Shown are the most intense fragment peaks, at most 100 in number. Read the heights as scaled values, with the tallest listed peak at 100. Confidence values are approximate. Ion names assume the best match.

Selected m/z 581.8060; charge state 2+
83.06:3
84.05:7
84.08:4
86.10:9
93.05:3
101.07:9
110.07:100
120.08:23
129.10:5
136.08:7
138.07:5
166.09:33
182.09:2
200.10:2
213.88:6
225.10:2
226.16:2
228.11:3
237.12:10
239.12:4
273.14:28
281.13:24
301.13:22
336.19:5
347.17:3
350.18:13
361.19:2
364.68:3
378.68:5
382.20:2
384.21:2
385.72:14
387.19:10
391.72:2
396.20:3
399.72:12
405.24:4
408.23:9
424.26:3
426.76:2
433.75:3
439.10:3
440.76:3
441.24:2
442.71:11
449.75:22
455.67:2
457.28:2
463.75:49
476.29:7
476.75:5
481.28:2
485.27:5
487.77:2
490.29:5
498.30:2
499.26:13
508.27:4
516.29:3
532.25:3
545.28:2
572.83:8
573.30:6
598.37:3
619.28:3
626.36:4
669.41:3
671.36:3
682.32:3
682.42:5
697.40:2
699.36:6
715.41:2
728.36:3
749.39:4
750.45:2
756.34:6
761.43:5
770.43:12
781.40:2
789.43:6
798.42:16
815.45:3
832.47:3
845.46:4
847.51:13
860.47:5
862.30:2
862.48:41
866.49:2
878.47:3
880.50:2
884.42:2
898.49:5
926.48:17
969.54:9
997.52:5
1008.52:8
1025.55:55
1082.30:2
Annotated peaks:
166.09 → y1 +F
237.12 → y2 +A
749.39 → y6
862.48 → y7 +L
1025.55 → y8 +Y
301.13 → b2 +HY
699.36 → b5 +LRE
350.18 → b5(2+)
798.42 → b6 +V
399.72 → b6(2+)
926.48 → b7 +Q
463.75 → b7(2+)
997.52 → b8 +A
499.26 → b8(2+)
347.17 → y3-H2O
845.46 → y7-NH3
1008.52 → y8-NH3
396.20 → b3-H2O
781.40 → b6-NH3
273.14 → a2
671.36 → a5
770.43 → a6
898.49 → a7
573.30 → precursor-NH3(2+)
200.10 → internal QA
498.30 → internal LREV
84.05 → imm(E-H2O)
86.10 → imm(L/I)
101.07 → imm(Q)
110.07 → imm(H)
120.08 → imm(F)
136.08 → imm(Y)
Candidates: {"HYLREVQAF": "secure"}
PTMs: none | Theoretical neutral mass: 1161.5931 Da | Share of listed intensity explained: 63% | Bond coverage: 7 of 8 | Protein match: Rho GTPase-activating protein 5 (ARHGAP5, Q13017) | Species: Homo sapiens | Observed mass: 1161.597 Da | Order taken from the database: R4-E5

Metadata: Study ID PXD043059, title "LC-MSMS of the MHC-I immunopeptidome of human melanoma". This sample is of Homo sapiens origin. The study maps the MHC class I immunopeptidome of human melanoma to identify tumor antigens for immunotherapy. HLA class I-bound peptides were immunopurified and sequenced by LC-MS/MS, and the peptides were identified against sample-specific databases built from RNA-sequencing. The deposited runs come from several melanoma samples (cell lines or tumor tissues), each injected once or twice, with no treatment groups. Conditions of this sample: extract: MHC class I immunoprecipitated peptides. These are peptides measured without any protease digest. Instrument | orbitrap.